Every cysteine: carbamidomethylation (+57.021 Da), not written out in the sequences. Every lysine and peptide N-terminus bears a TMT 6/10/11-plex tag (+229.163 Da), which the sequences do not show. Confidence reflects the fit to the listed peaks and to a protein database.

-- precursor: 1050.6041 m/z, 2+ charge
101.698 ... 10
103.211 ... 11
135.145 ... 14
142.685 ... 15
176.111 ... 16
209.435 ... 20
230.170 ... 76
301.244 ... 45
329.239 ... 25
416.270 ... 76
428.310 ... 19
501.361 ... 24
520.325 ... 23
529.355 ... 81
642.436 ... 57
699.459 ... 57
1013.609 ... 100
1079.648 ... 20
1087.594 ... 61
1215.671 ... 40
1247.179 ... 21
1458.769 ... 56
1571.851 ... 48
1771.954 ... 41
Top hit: VSLLGWSDGGITALIAAAR - 90%
PTMs: only the fixed ones; Chemical formula: C92[13C]4H159N24[15N]O27; Precursor error: -0.3 ppm; Explained intensity: 82%; Bonds covered: 7 of 18; Protein: AB hydrolase-1 domain-containing protein (BPHL, A0ABI7ZMW6); Location: 133-151; Order not shown by the fragments: S7-D8, G9-R19
Peak annotations: 1013.609 -> y11, 529.355 -> b3, 230.170 -> tag ion, 416.270 -> b2, 1087.594 -> b8, 642.436 -> b4, 699.459 -> b5, 1458.769 -> y15, 1571.851 -> y16, 301.244 -> a1, 1771.954 -> y18, 1215.671 -> y13, 329.239 -> b1, 501.361 -> a3

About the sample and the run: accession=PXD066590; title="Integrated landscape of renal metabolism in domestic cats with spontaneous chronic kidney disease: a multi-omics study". The sample derives from Felis catus. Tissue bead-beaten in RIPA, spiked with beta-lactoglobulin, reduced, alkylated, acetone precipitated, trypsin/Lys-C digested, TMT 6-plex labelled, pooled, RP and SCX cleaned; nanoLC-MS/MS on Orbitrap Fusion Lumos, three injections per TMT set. Sample conditions: material: kidney medulla. Digest: trypsin. MS/MS acquired on Orbitrap Fusion Lumos.